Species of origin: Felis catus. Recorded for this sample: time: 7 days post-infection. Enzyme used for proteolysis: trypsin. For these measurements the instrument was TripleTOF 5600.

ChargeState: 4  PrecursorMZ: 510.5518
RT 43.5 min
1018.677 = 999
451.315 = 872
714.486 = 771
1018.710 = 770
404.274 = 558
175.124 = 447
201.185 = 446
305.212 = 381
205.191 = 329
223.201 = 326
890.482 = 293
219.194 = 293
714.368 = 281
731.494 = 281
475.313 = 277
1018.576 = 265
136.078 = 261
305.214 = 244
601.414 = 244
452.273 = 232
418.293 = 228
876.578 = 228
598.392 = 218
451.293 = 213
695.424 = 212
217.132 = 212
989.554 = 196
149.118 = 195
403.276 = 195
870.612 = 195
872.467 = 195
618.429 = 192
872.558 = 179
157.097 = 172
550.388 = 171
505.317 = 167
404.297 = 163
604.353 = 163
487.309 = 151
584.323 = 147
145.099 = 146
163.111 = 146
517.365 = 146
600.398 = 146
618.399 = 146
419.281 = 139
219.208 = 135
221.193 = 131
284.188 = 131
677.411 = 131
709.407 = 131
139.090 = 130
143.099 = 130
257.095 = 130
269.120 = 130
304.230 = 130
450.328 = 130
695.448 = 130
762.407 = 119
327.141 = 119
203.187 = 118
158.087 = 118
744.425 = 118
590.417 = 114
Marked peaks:
m/z 451.315: y1 +K(itraq8)
m/z 598.392: y2 +F
m/z 695.448: y3 +P
m/z 404.274: b1 +(itraq8)-V
m/z 475.313: b2 +A
m/z 604.353: b3 +E
m/z 890.482: b6 +GTQ
m/z 989.554: b7 +V
m/z 709.407: y10-H2O^2+
m/z 744.425: b5-H2O
m/z 872.467: b6-H2O
m/z 305.212: cleaved tag
Proposed peptide: (itraq8)-VAEGTQVLELPFK(itraq8)
Match confidence: near certain
Modifications: an iTRAQ 8-plex tag on the N-terminus and an iTRAQ 8-plex tag on K13
Formula: C80[13C]14H155N21[15N]2O26
Theoretical neutral mass: 2038.1924 Da
Precursor error: -7.0 ppm
Intensity explained: 23%
Bond coverage: 8 of 12
Species: Felis catus
Neutral mass: 2038.178 Da